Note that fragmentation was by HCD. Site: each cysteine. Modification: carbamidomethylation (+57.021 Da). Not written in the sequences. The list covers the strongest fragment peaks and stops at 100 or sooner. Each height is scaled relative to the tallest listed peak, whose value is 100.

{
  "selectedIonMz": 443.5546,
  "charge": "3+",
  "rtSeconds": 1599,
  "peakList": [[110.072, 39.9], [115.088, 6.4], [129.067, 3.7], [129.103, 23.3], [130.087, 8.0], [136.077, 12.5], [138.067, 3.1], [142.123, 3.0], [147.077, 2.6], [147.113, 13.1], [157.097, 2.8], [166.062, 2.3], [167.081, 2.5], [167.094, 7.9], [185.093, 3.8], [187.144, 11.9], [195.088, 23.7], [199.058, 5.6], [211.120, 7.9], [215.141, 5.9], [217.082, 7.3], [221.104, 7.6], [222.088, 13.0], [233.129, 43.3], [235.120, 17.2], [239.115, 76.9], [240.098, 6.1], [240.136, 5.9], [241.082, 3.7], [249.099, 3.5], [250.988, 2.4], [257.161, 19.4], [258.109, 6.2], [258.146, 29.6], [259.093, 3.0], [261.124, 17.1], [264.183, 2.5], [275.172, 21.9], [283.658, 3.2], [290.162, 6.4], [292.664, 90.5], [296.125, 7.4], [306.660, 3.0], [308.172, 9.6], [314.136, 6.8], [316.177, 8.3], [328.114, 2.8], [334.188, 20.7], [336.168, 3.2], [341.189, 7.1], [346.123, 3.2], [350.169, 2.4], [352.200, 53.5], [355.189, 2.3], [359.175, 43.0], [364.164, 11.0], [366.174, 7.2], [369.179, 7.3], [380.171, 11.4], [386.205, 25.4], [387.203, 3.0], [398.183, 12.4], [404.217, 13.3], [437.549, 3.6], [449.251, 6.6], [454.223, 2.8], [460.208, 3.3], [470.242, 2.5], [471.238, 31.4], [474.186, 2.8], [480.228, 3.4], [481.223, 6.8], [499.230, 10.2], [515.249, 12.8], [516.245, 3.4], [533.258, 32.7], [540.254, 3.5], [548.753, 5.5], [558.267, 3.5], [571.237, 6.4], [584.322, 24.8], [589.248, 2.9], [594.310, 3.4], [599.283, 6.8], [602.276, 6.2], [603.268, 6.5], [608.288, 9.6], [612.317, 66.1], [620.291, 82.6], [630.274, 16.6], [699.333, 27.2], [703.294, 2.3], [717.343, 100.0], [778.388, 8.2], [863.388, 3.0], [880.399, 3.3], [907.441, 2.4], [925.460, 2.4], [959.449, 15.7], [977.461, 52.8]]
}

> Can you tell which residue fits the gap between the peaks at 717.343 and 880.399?
A difference of 163.056 is observed; it matches tyrosine (Y), residue mass 163.063.

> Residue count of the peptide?
Its length is 11 residues.

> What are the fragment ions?
y1 +K 147.113, y2 +Q 275.172, y3 +E 404.217, y4 +E 533.258, y5 +S 620.291, y6 +P 717.343, y6++ 359.175, y7 +Y 880.399, y8 +P 977.461, y10++ +TH 608.288, b2 +LT 215.141, b3 +H 352.200, b4 +P 449.251, b5 +Y 612.317, b5++ 306.660, b6++ +P 355.189, y1-H2O 129.103, y1-NH3 130.087, y2-H2O 257.161, y2-NH3 258.146, y3-H2O 386.205, y4-H2O 515.249, y5-H2O 602.276, y5-NH3 603.268, y6-H2O 699.333, y6-H2O++ 350.169, y7-NH3 863.388, y8-H2O 959.449, y8-H2O++ 480.228, y9-H2O++ 548.753, y10-H2O++ 599.283, b3-H2O 334.188, b5-H2O 594.310, b7-H2O 778.388, b8-H2O 907.441, b8-H2O++ 454.223, a2 187.144, a5 584.322, precursor-H2O+++ 437.549, int. PS-CO 157.097, int. PS-H2O 167.081, int. PS 185.093, int. TH-CO 211.120, int. SE 217.082, int. TH-H2O 221.104, int. PY-CO 233.129, int. HP 235.120, int. TH 239.115, int. EQ-H2O 240.098, int. EE-H2O 241.082, int. EQ 258.109, int. EE 259.093, int. PY 261.124, int. PSE-H2O 296.125, int. PSE 314.136, int. SEE-H2O 328.114, int. THP 336.168, int. SEE 346.123, int. HPY 398.183, int. SEEQ 474.186, int. THPY 499.230, int. PSEEQ 571.237, int. PYPSEE 703.294, imm(H) 110.072, imm(Y) 136.077

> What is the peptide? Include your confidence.
LTHPYPSEEQK
Confidence in the match: 99%
Next best: none

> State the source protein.
Homeobox protein Meis1 (MEIS1, O00470), residues 295 to 305; number of other genes with the same peptide: 1.

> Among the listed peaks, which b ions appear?
b2, b3, b4, b5 and b6.